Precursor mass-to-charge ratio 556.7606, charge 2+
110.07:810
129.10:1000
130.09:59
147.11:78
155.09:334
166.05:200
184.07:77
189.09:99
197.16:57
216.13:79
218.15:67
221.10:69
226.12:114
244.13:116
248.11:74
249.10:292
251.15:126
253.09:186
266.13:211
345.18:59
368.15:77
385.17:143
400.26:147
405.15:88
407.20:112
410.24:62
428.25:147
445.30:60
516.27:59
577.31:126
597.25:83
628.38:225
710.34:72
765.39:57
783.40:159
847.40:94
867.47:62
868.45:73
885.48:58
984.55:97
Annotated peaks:
- 166.05: y1
- 253.09: y2
- 597.25: y5
- 710.34: y6
- 847.40: y7
- 266.13: b2
- 516.27: b4
- 189.09: y2-CH4SO
- 783.40: y7-CH4SO
- 248.11: b2-H2O
- 249.10: b2-NH3
- 385.17: b3-H2O
- 345.18: int. SKE
- 110.07: imm H
Plausible peptides:
1. HQHLSKESM[Oxidation], near certain, 99%
Modified residues: oxidation on M9
Protein match: Chromodomain-helicase-DNA-binding protein 4 (CHD4, Q14839)
Organism: Homo sapiens
Order not fixed by the main ion series: H1-Q2, S5-E7

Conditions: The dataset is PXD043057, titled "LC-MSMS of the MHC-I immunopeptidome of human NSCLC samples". Source species: Homo sapiens. Recorded for this sample: material: lung tumor tissue; clinical group: non-small cell lung carcinoma; extract: MHC class I immunoprecipitation (W6/32), eluted peptides. Prep note: protease digestion skipped. The instrument was orbitrap.